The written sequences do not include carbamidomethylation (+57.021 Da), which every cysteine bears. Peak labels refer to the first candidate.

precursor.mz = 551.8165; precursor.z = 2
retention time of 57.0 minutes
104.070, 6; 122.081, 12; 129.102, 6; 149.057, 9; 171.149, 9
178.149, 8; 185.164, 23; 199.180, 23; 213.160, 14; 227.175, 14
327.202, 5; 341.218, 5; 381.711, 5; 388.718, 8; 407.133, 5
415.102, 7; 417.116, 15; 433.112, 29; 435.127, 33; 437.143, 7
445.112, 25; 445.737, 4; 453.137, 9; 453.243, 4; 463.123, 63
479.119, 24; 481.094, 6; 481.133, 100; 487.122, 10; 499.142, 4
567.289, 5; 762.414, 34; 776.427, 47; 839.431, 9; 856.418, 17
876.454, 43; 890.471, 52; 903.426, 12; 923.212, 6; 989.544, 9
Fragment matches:
129.102	y1-H2O
185.164	a2
213.160	b2
327.202	b3
388.718	y7++
445.737	y8++
776.427	y7
890.471	y8
989.544	y9
Shortlist:
  LVNPANVTFK (fairly high)
Molecular formula: C51H83N13O14; Precursor mass error: +0.2 ppm; Matched intensity: 23%; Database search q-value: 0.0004; Source protein: Acyl-protein thioesterase 1 (LYPLA1, O75608); Protein's organism: Homo sapiens; Residues whose order the peaks leave open: P4-K10

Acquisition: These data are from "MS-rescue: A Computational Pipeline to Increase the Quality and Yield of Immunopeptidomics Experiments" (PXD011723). Origin (species): Homo sapiens. Sample details: strain: Jurkat; material: cells; health: T-cell acute lymphoblastic leukemia; treatment: lysis with sodium deoxycholate; dose: 0.25% (w/v); extract: HLA class I immunoprecipitation (W6/32); fraction: pooled odd fractions. The peptides went into the measurement without being digested by a protease. Measurements were performed with Orbitrap Fusion Lumos as the instrument.